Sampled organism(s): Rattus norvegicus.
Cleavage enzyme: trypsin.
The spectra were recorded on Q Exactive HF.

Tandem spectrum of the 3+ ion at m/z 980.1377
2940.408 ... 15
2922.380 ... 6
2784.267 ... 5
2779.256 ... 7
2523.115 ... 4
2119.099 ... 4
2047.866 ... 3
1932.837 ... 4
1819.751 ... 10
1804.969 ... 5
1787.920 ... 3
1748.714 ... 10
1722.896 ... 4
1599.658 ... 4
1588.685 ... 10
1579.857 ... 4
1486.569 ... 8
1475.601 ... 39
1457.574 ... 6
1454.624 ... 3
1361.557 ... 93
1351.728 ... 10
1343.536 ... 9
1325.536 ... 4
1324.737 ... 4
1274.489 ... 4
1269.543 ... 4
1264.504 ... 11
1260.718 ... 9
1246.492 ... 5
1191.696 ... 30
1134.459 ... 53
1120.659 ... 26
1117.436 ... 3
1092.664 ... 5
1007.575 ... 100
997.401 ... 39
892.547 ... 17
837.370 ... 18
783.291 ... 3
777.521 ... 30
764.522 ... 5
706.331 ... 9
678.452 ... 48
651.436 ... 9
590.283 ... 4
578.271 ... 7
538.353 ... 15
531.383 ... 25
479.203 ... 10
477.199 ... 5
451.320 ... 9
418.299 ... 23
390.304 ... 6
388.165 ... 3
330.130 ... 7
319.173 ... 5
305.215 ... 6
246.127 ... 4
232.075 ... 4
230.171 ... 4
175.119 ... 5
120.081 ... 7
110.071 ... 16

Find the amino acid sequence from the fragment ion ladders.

The uncharged mass of the precursor at m/z 980.1377 (3+) is 2937.391 Da.

y ions: C-terminus first, starting mass water plus a proton (19.018):
y1 175.119: +156.101 = R
y3 319.173: +144.054 = tentatively G + S, order unknown
y4 479.203: +160.030 = C(+57.02)
y5 578.271: +99.068 = V
y6 706.331: +128.060 = Q
y7 837.370: +131.039 = M
y8 997.401: +160.031 = C(+57.02)
y9 1134.459: +137.058 = H
Step from the final y ion to the whole peptide (MH+): 1803.94 = a gap that this step does not resolve

b series, N-terminal end first, starting from the mass of a proton (1.007):
b1 418.299: +417.292 = L/I with the terminal +304.21
b2 531.383: +113.084 = L/I
b3 678.452: +147.069 = F
b4 777.521: +99.069 = V
b5 892.547: +115.026 = D
b6 1007.575: +115.028 = D
b7 1120.659: +113.084 = L/I
b8 1191.696: +71.037 = A
b9 1351.728: +160.032 = C(+57.02)

Between the cleavages of b 1351.728 and y 1134.459, by the precursor mass: 453.22 = a gap that this step does not resolve

Reading, N- to C-terminus: (+304.21)-LLFVDDLAC(+57.02)(453.22 Da)HC(+57.02)MQVC(+57.02)(144.054 Da)R (unresolved stretches are given as masses). L is written for L/I.

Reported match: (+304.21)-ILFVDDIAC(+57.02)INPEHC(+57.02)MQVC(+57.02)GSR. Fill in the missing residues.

INPE weighs 453.222, for the gap of 453.22.
GS weighs 144.053, for the gap of 144.054.
Its calculated mass is 2937.393 Da, and the precursor gives 2937.391.

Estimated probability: 0.99
Interpreted peaks: {"175.119": "y1", "319.173": "y3", "479.203": "y4", "578.271": "y5", "706.331": "y6", "837.370": "y7", "997.401": "y8", "1134.459": "y9", "418.299": "b1", "531.383": "b2", "678.452": "b3", "777.521": "b4", "892.547": "b5", "1007.575": "b6", "1120.659": "b7", "1191.696": "b8", "1351.728": "b9", "1117.436": "y9-NH3", "1343.536": "y11-NH3", "1457.574": "y12-NH3", "1787.920": "b13-NH3", "390.304": "a1", "1092.664": "a7", "232.075": "int. AC(+57.02)", "330.130": "int. VDD", "388.165": "int. C(+57.02)IN", "477.199": "int. FVDD", "783.291": "int. PEHC(+57.02)MQ", "110.071": "imm(H)", "120.081": "imm(F)", "305.215": "whole tag"}